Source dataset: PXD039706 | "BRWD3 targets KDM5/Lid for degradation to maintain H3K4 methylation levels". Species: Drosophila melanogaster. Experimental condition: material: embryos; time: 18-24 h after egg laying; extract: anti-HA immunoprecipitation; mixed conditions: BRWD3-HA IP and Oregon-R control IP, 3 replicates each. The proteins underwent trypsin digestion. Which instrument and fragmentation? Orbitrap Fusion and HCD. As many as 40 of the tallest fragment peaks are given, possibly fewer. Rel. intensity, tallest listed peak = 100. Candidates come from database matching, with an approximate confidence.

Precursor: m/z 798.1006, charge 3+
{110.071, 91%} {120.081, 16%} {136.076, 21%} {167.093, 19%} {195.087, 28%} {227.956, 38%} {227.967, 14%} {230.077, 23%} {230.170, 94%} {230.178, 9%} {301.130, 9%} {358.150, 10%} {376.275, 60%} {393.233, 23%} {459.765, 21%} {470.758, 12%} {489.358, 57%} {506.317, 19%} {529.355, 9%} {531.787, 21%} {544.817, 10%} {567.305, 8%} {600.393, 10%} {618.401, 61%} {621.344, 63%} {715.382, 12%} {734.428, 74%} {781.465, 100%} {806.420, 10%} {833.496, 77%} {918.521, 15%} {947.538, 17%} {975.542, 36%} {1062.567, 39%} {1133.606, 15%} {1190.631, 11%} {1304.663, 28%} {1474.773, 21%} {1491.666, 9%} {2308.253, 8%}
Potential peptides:
1) [TMT6plex]-YLDLVNDAGNLGHYEIK[TMT6plex] (prob. 0.99)
Modified residues: a TMT 6/10/11-plex tag on the N-terminus and a TMT 6/10/11-plex tag on K17; Elemental formula: C103[13C]8H172N24[15N]2O32; Calculated mass: 2391.2840 Da; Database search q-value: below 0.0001
Peak assignments: {"110.071": "imm(H)", "136.076": "imm(Y)", "167.093": "int GH-CO", "195.087": "int GH", "230.077": "int ND", "230.170": "intact tag", "301.130": "int HY", "358.150": "int GHY", "376.275": "y1", "393.233": "b1", "459.765": "y5 2+", "489.358": "y2", "506.317": "b2", "544.817": "y7 2+", "600.393": "y3-H2O", "618.401": "y3", "621.344": "b3", "734.428": "b4", "781.465": "y4", "806.420": "b13 2+", "833.496": "b5", "918.521": "y5", "947.538": "b6", "975.542": "y6", "1062.567": "b7", "1133.606": "b8", "1190.631": "b9", "1304.663": "b10", "1474.773": "b12"}